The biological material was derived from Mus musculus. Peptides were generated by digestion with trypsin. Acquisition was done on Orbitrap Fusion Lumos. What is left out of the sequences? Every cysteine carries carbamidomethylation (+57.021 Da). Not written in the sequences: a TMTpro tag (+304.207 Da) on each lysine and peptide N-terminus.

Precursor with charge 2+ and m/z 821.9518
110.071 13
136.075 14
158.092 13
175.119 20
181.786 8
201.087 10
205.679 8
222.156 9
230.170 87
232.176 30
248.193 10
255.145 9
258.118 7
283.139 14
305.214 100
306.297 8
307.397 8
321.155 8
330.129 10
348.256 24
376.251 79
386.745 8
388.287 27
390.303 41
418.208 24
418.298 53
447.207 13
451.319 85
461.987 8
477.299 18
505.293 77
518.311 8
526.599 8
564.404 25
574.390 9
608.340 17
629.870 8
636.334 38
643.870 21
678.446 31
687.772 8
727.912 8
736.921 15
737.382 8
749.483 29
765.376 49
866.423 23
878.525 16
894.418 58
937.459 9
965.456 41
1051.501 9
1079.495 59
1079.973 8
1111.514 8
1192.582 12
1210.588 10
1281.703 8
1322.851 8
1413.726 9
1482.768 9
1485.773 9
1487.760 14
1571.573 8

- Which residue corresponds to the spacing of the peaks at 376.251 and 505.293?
  The interval measures 129.042 and matches glutamate (E), residue mass 129.043.

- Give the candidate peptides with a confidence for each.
  AEMEEANIK
Confidence: confident, 99%

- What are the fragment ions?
  305.214 intact tag
451.319 y1
376.251 b1
505.293 b2
1079.495 b7
894.418 b5
765.376 b4
965.456 b6
636.334 b3
678.446 y3
749.483 y4
564.404 y2
348.256 a1
866.423 a5
477.299 a2
608.340 a3
878.525 y5
1192.582 b8
201.087 EA internal
330.129 EEA internal
937.459 a6
1051.501 a7
737.382 a4

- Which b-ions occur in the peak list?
  b1, b2, b3, b4, b5, b6, b7 and b8.